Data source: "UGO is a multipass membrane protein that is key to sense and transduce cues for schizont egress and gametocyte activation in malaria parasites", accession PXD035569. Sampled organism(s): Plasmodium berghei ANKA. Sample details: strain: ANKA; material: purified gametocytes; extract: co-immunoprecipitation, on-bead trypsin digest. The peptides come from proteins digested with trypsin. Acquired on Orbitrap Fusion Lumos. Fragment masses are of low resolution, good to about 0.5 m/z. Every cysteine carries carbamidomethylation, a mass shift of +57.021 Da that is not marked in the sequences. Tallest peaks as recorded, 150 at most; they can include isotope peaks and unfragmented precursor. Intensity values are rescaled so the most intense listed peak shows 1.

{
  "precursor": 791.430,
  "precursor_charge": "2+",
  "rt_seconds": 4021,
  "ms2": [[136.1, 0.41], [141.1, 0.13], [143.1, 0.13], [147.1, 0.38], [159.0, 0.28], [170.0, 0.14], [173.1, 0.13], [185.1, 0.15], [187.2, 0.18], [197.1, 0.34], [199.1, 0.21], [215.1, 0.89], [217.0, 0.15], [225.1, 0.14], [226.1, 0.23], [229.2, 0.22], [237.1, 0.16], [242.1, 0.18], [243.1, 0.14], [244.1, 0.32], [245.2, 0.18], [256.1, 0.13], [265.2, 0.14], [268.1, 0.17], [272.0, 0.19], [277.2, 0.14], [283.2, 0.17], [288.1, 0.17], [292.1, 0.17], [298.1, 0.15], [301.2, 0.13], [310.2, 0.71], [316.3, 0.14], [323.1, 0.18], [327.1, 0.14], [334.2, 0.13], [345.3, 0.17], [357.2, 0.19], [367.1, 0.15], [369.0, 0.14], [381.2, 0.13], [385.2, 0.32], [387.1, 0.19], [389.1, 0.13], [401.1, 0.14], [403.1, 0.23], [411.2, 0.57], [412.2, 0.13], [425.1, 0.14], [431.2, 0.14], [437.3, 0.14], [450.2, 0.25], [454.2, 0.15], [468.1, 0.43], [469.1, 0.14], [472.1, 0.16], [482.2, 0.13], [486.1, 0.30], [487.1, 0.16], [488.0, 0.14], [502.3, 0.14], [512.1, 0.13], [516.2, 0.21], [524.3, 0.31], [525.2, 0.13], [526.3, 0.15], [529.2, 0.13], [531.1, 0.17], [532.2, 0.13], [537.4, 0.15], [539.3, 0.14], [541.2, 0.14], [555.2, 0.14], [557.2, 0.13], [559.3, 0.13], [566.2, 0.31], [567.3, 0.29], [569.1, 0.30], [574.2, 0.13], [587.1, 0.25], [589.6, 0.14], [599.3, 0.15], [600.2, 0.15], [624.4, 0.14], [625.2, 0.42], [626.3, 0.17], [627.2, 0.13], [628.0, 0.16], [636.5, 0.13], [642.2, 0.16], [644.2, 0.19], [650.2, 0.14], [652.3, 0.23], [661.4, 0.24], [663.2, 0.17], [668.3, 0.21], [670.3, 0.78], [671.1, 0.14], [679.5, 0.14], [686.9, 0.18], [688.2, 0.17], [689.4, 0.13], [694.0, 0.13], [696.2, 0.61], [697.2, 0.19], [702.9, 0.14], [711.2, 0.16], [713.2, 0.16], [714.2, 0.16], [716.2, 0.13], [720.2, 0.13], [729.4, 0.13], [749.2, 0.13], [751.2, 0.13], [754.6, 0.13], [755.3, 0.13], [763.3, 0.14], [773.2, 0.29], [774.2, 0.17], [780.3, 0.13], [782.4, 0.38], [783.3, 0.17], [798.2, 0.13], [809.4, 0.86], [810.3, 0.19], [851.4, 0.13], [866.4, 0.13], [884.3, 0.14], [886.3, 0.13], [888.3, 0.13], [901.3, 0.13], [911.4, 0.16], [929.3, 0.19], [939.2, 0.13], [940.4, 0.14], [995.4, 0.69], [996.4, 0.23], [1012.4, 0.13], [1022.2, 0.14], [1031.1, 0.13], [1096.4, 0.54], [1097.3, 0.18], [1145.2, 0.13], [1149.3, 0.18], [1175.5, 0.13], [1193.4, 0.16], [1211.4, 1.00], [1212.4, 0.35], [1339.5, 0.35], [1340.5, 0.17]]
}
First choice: EIKDTWLATLTYK
Estimated confidence: very strong
Modified residues: none | Share of listed intensity explained: 40% | Taxon: Plasmodium berghei | Neutral mass: 1580.845 Da
Fragment ions:
  136.1 imm(Y)
  147.1 y1
  159.0 imm(W)
  215.1 a2
  310.2 y2
  411.2 y3
  412.2 y3 isotope
  468.1 b4-H2O
  486.1 b4
  524.3 y4
  525.2 y4 isotope
  569.1 b5-H2O
  587.1 b5
  625.2 y5
  626.3 y5 isotope
  670.3 y11 2+
  696.2 y6
  697.2 y6 isotope
  773.2 b6
  774.2 b6 isotope
  782.4 prec-H2O 2+
  809.4 y7
  810.3 y7 isotope
  886.3 b7
  995.4 y8
  996.4 y8 isotope
  1096.4 y9
  1097.3 y9 isotope
  1211.4 y10
  1212.4 y10 isotope
  1339.5 y11
  1340.5 y11 isotope